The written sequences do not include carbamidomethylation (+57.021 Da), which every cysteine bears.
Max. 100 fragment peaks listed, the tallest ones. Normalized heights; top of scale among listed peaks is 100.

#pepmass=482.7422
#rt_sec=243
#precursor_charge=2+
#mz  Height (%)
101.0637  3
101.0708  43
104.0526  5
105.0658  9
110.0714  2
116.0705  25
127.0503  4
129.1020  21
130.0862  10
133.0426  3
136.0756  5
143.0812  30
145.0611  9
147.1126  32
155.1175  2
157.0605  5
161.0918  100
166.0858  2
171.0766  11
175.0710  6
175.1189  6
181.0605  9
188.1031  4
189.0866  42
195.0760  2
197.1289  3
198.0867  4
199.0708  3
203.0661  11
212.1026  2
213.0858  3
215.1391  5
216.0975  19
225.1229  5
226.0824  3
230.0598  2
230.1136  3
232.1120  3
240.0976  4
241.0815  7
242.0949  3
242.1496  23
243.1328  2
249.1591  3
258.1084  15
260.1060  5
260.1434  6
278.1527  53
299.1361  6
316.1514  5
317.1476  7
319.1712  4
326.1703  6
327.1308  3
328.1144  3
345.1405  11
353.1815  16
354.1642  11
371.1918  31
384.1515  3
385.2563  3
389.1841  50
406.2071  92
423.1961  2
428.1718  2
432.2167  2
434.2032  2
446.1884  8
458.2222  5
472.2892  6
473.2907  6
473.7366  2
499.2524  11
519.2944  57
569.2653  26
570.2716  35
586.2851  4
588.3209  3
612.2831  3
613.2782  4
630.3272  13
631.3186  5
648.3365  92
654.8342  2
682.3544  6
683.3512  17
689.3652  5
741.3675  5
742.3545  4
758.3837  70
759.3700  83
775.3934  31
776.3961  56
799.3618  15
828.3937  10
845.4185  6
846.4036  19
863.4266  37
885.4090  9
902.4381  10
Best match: TSQEIQMK
Confidence: 0.60
Lower-ranked matches: TSQELQMK (confidence 0.35)
These differ only by I and L, which have the same mass.
Observed mass: 963.470 Da
Ions assigned (first sequence): 147.1126 y1; 278.1527 y2; 406.2071 y3; 519.2944 y4; 648.3365 y5; 776.3961 y6; 863.4266 y7; 432.2167 y7²⁺; 189.0866 b2; 317.1476 b3; 446.1884 b4; 129.1020 y1-H2O; 130.0862 y1-NH3; 260.1434 y2-H2O; 389.1841 y3-NH3; 630.3272 y5-H2O; 758.3837 y6-H2O; 759.3700 y6-NH3; 845.4185 y7-H2O; 846.4036 y7-NH3; 171.0766 b2-H2O; 299.1361 b3-H2O; 428.1718 b4-H2O; 161.0918 a2; 473.7366 prec-H2O²⁺; 188.1031 SQ-CO internal; 198.0867 SQ-H2O internal; 215.1391 EI-CO internal; 216.0975 SQ internal; 225.1229 EI-H2O internal; 230.1136 QE-CO internal; 232.1120 QM-CO internal; 240.0976 QE-H2O internal; 242.1496 IQ internal; 243.1328 EI internal; 258.1084 QE internal; 260.1060 QM internal; 327.1308 SQE-H2O internal; 345.1405 SQE internal; 353.1815 QEI-H2O internal; 371.1918 QEI internal; 458.2222 SQEI internal; 499.2524 QEIQ internal; 101.0708 Imm-Q; 104.0526 Imm-M

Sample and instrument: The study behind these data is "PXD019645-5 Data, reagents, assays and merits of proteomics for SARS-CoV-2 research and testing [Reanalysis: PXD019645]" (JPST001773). Cleavage enzyme: trypsin. Acquired on Orbitrap Fusion Lumos.